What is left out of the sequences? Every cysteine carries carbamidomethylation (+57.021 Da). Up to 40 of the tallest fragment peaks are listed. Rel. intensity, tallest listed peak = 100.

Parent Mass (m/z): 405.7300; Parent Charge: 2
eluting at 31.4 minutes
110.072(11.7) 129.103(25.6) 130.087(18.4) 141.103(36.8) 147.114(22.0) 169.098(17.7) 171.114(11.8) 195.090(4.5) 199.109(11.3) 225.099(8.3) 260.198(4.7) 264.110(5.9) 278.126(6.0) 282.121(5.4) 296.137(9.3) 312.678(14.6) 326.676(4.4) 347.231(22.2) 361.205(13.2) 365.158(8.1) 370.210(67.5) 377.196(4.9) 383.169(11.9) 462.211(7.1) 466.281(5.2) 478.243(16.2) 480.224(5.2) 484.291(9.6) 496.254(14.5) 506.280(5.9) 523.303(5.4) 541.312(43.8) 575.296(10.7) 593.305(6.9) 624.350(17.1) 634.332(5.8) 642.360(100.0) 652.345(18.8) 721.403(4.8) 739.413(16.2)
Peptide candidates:
1) APTGHSLK - 99%
Modifications: none
Elemental formula: C35H59N11O11
Monoisotopic mass: 809.4396 Da
Precursor error: +7.3 ppm
Stretches of unproven order: none
Annotation:
mz,ion
147.114,y1
260.198,y2
347.231,y3
484.291,y4
541.312,y5
642.360,y6
739.413,y7
370.210,y7^2
169.098,b2
129.103,y1-H2O
130.087,y1-NH3
466.281,y4-H2O
523.303,y5-H2O
624.350,y6-H2O
312.678,y6-H2O^2
721.403,y7-H2O
361.205,y7-H2O^2
141.103,a2
171.114,internal PT-CO
195.090,internal GH
199.109,internal PT
225.099,internal HS
264.110,internal GHS-H2O
278.126,internal TGH-H2O
282.121,internal GHS
296.137,internal TGH
383.169,internal TGHS
480.224,internal PTGHS
593.305,internal PTGHSL
110.072,imm H

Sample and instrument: Sample source (organism): Homo sapiens. Fragmentation | HCD.